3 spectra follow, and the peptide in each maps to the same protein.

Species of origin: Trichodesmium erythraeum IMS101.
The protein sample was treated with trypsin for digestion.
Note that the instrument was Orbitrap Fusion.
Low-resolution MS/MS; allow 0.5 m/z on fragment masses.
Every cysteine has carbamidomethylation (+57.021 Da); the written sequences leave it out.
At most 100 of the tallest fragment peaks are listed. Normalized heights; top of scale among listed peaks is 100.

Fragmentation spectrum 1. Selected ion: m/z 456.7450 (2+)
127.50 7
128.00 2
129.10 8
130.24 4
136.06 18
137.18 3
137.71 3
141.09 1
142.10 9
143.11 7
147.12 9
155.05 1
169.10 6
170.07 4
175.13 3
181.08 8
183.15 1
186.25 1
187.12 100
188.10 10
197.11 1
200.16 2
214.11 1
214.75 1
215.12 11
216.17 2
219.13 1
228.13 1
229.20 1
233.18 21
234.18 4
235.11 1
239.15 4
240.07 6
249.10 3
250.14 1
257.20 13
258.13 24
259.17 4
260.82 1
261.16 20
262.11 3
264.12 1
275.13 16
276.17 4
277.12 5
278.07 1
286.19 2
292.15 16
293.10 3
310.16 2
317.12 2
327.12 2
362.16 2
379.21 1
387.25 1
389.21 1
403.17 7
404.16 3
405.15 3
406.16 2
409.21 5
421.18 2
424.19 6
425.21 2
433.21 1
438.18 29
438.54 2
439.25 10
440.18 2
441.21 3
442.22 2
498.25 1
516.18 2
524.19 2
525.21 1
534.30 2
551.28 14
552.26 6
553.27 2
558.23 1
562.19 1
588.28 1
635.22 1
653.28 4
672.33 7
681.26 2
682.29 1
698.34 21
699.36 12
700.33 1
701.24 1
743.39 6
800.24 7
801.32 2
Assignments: y1 (147.12); y2 (275.13); y3 (438.18); y4 (551.28); y5 (698.34); b2 (215.12); y1-H2O (129.10); y2-H2O (257.20); y2-NH3 (258.13); y3-NH3 (421.18); y4-NH3 (534.30); a2 (187.12); immonium Y (136.06); y4 M+1 (552.26); y5 M+1 (699.36)
Leading candidate: DVFLYQK
Estimated probability: 0.98

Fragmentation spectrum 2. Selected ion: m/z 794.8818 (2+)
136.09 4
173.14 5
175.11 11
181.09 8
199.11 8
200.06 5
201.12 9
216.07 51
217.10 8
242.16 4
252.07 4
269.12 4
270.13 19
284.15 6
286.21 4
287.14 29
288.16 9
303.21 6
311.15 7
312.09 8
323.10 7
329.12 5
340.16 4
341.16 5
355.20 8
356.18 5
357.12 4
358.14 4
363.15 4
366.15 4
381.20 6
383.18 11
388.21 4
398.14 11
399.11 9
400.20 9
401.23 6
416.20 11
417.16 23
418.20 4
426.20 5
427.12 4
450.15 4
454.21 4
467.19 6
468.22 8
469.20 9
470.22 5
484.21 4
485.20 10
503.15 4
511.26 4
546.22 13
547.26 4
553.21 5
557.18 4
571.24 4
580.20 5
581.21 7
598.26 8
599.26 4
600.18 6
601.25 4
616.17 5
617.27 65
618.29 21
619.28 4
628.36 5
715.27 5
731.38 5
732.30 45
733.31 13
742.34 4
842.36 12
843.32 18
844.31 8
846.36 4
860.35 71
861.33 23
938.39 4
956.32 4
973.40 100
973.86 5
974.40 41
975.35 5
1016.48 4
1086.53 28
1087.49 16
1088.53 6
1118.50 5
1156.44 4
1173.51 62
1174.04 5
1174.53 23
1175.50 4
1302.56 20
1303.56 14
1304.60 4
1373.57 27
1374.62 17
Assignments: y1 (175.11); y2 (303.21); y3 (417.16); y4 (546.22); y5 (617.27); y6 (732.30); y7 (860.35); y8 (973.40); y9 (1086.53); y10 (1173.51); y11 (1302.56); y12 (1373.57); b2 (216.07); b3 (287.14); b4 (416.20); b5 (503.15); b6 (616.17); y2-NH3 (286.21); y3-NH3 (400.20); y5-NH3 (600.18); y6-NH3 (715.27); y7-H2O (842.36); y7-NH3 (843.32); y8-NH3 (956.32); y10-NH3 (1156.44); b2-NH3 (199.11); b3-H2O (269.12); b3-NH3 (270.13); b4-H2O (398.14); b5-H2O (485.20); b6-H2O (598.26); a4 (388.21); y3 M+1 (418.20); y4 M+1 (547.26); y5 M+1 (618.29); y6 M+1 (733.31); y7-NH3 M+1 (844.31); y7 M+1 (861.33); y9 M+1 (1087.49); y11 M+1 (1303.56); y12 M+1 (1374.62)
Leading candidate: SQAESIIQDAENQR
Estimated probability: 0.99

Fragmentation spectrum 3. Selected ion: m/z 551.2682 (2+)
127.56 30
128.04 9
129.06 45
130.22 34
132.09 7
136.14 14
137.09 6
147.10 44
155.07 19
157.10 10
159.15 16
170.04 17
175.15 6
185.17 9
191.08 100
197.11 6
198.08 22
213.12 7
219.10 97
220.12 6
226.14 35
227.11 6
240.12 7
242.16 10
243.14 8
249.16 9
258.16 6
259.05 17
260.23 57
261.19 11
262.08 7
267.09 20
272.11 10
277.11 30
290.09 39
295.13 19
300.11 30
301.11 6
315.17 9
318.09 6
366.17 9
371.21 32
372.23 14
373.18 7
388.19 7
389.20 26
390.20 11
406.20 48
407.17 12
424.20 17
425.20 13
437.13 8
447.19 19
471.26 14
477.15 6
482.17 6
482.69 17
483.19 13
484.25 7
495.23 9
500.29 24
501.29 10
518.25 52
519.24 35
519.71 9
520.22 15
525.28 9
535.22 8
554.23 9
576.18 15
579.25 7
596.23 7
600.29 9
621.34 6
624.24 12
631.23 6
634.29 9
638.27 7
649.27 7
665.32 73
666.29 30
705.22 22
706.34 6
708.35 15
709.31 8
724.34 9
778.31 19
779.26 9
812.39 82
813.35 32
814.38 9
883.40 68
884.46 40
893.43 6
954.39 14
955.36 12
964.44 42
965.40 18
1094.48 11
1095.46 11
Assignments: y1 (147.10); y2 (260.23); y3 (389.20); y4 (518.25); y5 (665.32); y6 (812.39); y7 (883.40); y8 (954.39); b2 (219.10); b3 (290.09); b4 (437.13); y1-H2O (129.06); y2-H2O (242.16); y3-H2O (371.21); y4-H2O (500.29); b3-H2O (272.11); a2 (191.08); y4-H2O M+1 (501.29); y5 M+1 (666.29); y6 M+1 (813.35); y7 M+1 (884.46)
Leading candidate: M[Oxidation]AAFFEELK
Estimated probability: 0.99

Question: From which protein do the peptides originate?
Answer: Band 7 protein (Tery_0313, Q119N5).

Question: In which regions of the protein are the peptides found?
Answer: SQAESIIQDAENQR (214-227), DVFLYQK (345-351), MAAFFEELK (385-393).

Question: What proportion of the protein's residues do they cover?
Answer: Residues covered: 30; residues in the protein: 423; coverage: 7%.